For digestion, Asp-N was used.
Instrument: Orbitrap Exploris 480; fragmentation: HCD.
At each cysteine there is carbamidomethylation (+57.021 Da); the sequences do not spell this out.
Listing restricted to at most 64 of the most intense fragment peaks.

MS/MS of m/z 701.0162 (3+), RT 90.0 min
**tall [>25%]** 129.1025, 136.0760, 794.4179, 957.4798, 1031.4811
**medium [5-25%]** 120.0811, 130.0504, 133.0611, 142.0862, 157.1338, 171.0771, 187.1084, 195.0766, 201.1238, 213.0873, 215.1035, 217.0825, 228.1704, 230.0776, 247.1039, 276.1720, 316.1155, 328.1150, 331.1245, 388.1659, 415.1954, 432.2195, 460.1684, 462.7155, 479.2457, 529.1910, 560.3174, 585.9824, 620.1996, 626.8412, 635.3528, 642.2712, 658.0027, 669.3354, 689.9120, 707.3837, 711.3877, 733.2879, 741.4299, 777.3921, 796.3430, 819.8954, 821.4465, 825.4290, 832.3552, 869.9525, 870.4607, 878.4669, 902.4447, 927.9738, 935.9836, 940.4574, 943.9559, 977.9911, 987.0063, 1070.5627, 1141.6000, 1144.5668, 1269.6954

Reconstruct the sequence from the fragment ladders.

Precursor m/z 701.0162 at 3+ works out to 2100.027 Da neutral mass.

The y series goes from the C-terminus, and its starting value is water plus a proton (19.018):
y1 133.0611: +114.0433 = N
y2 247.1039: +114.0428 = N
y4 432.2195: +185.1156 = a gap, perhaps G + K
y5 560.3174: +128.0979 = K
y6 707.3837: +147.0663 = F
y7 794.4179: +87.0342 = S
y8 957.4798: +163.0619 = Y
y9 1070.5627: +113.0829 = L/I
y10 1141.6000: +71.0373 = A
y11 1269.6954: +128.0954 = K
From the final y ion to the full peptide (MH+): 831.34 = a gap (residues unknown)

From a start of one proton (1.007), the b ions read from the N-terminal end:
b1 130.0504: +129.0431 = possibly E
b? 460.1684: +330.1180 = a gap (residues unknown)
b? 620.1996: +160.0312 = C(+57.02)
b? 733.2879: +113.0883 = L/I
b? 832.3552: +99.0673 = V
b? 1031.4811: +199.1259 = a gap, perhaps A + K
b? 1144.5668: +113.0857 = L/I

The steps fix [gap 129.0431][gap 330.1180]CLVKALYSFK[gap 185.1156]NN, where a mass stands for residues that they leave open. L stands for leucine or isoleucine, which have the same mass.

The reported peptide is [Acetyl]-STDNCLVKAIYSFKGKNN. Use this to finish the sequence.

The gap of 129.0431 is [Acetyl]-S, calculated 129.043.
The gap of 330.1180 is TDN, calculated 330.118.
The gap of 185.1156 is GK, calculated 185.116.
The peptide's calculated mass is 2100.031 Da.

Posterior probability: 0.99
Assigned peaks: 120.0811 imm(F) | 130.0504 b1 | 133.0611 y1 | 136.0760 imm(Y) | 213.0873 b2-H2O | 217.0825 TD internal | 228.1704 VK internal | 230.0776 y2-NH3 | 247.1039 y2 | 276.1720 FK internal | 328.1150 b3-H2O | 331.1245 TDN internal | 388.1659 NCL internal | 415.1954 y4-NH3 | 432.2195 y4 | 460.1684 b4 | 479.2457 y8++ | 560.3174 y5 | 585.9824 y15+++ | 620.1996 b5 | 626.8412 y11-NH3++ | 635.3528 y11++ | 658.0027 y17+++ | 707.3837 y6 | 733.2879 b6 | 741.4299 y13++ | 777.3921 y7-NH3 | 794.4179 y7 | 821.4465 y14++ | 832.3552 b7 | 869.9525 y15-NH3++ | 870.4607 y15-NH3++ isotope | 878.4669 y15++ | 927.9738 b16++ | 935.9836 y16++ | 940.4574 y8-NH3 | 957.4798 y8 | 977.9911 y17-NH3++ | 1031.4811 b9 | 1070.5627 y9 | 1141.6000 y10 | 1144.5668 b10 | 1269.6954 y11